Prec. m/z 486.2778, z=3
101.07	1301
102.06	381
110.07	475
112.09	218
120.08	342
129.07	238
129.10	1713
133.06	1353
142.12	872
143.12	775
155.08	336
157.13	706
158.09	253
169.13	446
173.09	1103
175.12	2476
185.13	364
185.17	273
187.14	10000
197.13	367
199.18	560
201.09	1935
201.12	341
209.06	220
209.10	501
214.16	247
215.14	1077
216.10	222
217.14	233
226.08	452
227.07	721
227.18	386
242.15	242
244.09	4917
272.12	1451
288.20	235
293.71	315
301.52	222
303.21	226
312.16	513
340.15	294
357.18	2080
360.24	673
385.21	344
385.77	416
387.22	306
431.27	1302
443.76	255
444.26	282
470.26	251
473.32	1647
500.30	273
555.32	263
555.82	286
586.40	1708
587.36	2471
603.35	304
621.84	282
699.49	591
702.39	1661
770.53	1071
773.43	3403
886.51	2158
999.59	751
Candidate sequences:
#1 TIDQLLADGVAGKR: 0.99
Modifications: none; Backbone bonds with an ion: 10 of 13; Measured neutral mass: 1455.812 Da
Ions assigned: 187.14 -> a_2; 244.09 -> int. DQ; 773.43 -> y_8; 175.12 -> y_1; 587.36 -> y_6; 886.51 -> y_9; 357.18 -> int. IDQ; 702.39 -> y_7; 272.12 -> int. DGV; 431.27 -> y_4; 101.07 -> immonium Q; 215.14 -> b_2; 999.59 -> y_10; 157.13 -> int. LA-CO; 360.24 -> y_3; 199.18 -> int. LL-CO; 312.16 -> b_3-H2O; 227.18 -> int. LL; 197.13 -> b_2-H2O; 185.13 -> int. LA; 387.22 -> y_8 2+; 555.82 -> y_11-H2O 2+ isotope; 444.26 -> y_9 2+ isotope; 621.84 -> y_12 2+; 500.30 -> y_10 2+; 555.32 -> y_11-H2O 2+; 443.76 -> y_9 2+; 158.09 -> y_1-NH3; 470.26 -> int. IDQL; 214.16 -> int. QL-CO; 242.15 -> int. QL; 129.07 -> int. AG; 303.21 -> y_2; 216.10 -> int. DQ-CO; 112.09 -> immonium R-NH3

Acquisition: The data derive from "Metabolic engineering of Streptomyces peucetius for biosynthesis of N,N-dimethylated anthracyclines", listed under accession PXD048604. The origin of the sample is Streptomyces peucetius subsp. caesius. The enzyme used for digestion was trypsin. Mass spectrometer: Q Exactive HF. Fragmentation method: HCD.